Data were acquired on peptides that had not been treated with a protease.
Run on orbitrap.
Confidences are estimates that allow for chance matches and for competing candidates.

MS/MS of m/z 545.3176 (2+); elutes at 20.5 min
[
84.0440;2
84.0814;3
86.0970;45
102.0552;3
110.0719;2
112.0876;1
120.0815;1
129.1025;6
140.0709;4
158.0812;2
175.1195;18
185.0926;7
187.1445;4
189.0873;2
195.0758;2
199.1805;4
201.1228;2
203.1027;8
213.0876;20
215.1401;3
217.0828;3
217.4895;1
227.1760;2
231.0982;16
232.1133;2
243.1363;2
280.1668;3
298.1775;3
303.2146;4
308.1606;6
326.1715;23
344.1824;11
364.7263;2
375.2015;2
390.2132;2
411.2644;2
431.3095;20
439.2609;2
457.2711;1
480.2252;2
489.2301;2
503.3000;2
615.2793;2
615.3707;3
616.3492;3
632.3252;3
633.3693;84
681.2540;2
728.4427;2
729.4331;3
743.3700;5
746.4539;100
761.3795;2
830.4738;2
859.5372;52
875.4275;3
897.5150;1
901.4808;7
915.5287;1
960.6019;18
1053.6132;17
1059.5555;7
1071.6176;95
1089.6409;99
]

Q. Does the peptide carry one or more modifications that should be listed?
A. No, nothing to report.

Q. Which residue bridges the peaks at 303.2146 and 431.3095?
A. The gap is 128.0949, which matches lysine (K), residue mass 128.0950.

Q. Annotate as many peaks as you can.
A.
175.1195	y1 +R
303.2146	y2 +K
431.3095	y3 +K
633.3693	y5 +SD
746.4539	y6 +L
859.5372	y7 +I
231.0982	b2 +ET
344.1824	b3 +I
457.2711	b4 +L
616.3492	y5-NH3
728.4427	y6-H2O
729.4331	y6-NH3
364.7263	y6-H2O^2
213.0876	b2-H2O
326.1715	b3-H2O
439.2609	b4-H2O
897.5150	b8-H2O
102.0552	a1
203.1027	a2
187.1445	int. TI-CO
199.1805	int. IL-CO
201.1228	int. LS
215.1401	int. TI
227.1760	int. IL
84.0440	imm(E-H2O)
84.0814	imm(K-NH3)
86.0970	imm(L/I)
112.0876	imm(R-NH3)

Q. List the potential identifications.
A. ETILSDKKR (confident, 99%)

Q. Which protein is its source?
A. CMP-N-acetylneuraminate-beta-galactosamide-alpha-2,3-sialyltransferase 4 (ST3GAL4, Q11206), residues 201 to 209.

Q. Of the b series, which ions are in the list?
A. b2, b3 and b4.